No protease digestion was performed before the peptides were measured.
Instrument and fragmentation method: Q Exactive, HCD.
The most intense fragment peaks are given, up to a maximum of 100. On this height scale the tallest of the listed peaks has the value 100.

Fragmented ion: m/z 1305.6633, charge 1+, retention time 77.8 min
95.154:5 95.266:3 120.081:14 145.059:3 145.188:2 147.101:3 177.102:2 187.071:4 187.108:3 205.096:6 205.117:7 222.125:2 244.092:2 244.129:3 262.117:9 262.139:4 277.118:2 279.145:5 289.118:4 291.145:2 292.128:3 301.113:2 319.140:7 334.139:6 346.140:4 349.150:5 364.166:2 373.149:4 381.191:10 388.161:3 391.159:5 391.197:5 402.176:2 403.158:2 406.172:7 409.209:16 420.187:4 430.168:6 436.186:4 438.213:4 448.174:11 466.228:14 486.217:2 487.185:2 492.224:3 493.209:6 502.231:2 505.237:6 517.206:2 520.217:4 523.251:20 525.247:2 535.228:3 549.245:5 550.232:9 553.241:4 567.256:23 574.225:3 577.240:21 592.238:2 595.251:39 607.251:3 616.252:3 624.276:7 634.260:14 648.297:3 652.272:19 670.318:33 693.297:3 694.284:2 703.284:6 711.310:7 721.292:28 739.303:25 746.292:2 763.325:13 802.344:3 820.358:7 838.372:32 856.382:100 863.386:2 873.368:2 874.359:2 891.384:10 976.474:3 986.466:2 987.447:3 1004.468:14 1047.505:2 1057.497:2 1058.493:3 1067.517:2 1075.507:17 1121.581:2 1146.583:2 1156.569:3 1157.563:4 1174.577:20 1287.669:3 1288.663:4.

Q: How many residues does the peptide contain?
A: It has 12 residues.

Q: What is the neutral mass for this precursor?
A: By the relation M = (m/z − 1.00728) × 1, M is 1304.656 Da.

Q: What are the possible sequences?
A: KEFNEDGALAVL
Estimated confidence: 99%
Runners-up: none

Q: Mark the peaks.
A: {"120.081": "imm. F", "648.297": "b5", "746.292": "b6-NH3", "763.325": "b6", "802.344": "b7-H2O", "863.386": "a8", "873.368": "b8-H2O", "874.359": "b8-NH3", "891.384": "b8", "976.474": "a9", "986.466": "b9-H2O", "987.447": "b9-NH3", "1004.468": "b9", "1047.505": "a10", "1057.497": "b10-H2O", "1075.507": "b10", "1146.583": "a11", "1156.569": "b11-H2O", "1157.563": "b11-H2O iso1", "1174.577": "b11", "1287.669": "prec-H2O", "1288.663": "prec-H2O iso1"}

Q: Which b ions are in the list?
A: b5, b6, b8, b9, b10 and b11.

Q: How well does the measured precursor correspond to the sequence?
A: Referenced to the computed m/z of 1305.6685, the error is -4.0 ppm.